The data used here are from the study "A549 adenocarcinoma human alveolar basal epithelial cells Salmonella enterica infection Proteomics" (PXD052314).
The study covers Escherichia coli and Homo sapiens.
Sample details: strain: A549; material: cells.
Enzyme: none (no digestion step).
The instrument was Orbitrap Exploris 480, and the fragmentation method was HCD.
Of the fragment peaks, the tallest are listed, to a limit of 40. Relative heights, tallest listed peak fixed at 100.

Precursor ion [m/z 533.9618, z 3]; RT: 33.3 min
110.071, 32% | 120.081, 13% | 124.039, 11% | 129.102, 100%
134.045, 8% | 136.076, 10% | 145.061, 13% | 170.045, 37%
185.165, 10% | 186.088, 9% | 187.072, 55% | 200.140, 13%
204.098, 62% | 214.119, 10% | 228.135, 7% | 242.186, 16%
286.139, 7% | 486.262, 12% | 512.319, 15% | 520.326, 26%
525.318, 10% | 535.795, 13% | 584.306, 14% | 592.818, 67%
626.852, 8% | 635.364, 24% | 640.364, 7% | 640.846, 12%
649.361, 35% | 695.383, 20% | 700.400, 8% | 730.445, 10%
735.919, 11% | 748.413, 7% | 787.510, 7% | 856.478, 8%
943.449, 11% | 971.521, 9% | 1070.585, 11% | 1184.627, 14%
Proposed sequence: LKEASKQADVNLVNA
Reliability: very high
Mods: none | Calculated mass: 1598.8628 Da | Explained intensity: 48% | Backbone bonds with an ion: 6 of 14 | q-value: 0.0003 | Source protein: D-3-phosphoglycerate dehydrogenase (PHGDH, O43175) | Neutral mass: 1598.864 Da
Interpreted peaks: 592.818 = b11²⁺ | 204.098 = y2 | 187.072 = y2-NH3 | 649.361 = b12²⁺ | 242.186 = b2 | 584.306 = b11-NH3²⁺ | 1184.627 = b11 | 535.795 = b10²⁺ | 200.140 = internal NL-CO | 486.262 = b9²⁺ | 640.846 = b12-NH3²⁺ | 1070.585 = b10 | 214.119 = internal VN | 186.088 = y2-H2O | 971.521 = b9 | 640.364 = b6-NH3 | 286.139 = y3-NH3 | 228.135 = internal NL